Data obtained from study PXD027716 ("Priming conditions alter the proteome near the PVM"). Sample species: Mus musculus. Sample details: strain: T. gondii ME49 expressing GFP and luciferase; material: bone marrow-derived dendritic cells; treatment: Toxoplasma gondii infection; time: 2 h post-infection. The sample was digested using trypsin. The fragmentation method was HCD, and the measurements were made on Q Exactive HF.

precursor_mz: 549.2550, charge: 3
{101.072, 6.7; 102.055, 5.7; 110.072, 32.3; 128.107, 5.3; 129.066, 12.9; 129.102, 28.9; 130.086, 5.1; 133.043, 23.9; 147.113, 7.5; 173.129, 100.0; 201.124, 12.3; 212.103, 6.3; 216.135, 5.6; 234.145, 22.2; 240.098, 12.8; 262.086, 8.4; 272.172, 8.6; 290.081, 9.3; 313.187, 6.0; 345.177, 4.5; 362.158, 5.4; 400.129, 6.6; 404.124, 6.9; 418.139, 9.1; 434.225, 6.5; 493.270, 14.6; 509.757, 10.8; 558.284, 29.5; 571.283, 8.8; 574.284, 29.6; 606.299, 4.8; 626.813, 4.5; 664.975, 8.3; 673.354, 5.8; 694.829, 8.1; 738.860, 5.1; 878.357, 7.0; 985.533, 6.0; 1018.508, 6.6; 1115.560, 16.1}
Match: EQC(+57.02)QDPSKVPNESK (confident)
Modified residues: carbamidomethylation on C3
Molecular formula: C66H108N20O27S
Theoretical neutral mass: 1644.7413 Da
Precursor mass error: +1.1 ppm
Cleavages seen: 7 of 13
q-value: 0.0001
Taxon: Mus musculus
Precursor neutral mass: 1644.743 Da
Fragment annotation: 147.113 is y1 +K; 234.145 is y2 +S; 574.284 is y5 +PNE; 673.354 is y6 +V; 985.533 is y9 +PSK; 493.270 is y9++; 694.829 is y12++ +C(+57.02)QD; 418.139 is b3 +EQC(+57.02); 129.102 is y1-H2O; 130.086 is y1-NH3; 216.135 is y2-H2O; 345.177 is y3-H2O; 606.299 is y11-NH3++; 240.098 is b2-H2O; 400.129 is b3-H2O; 102.055 is a1; 313.187 is internal-PSK; 404.124 is internal-C(+57.02)QD; 101.072 is immonium Q; 133.043 is immonium C(cam)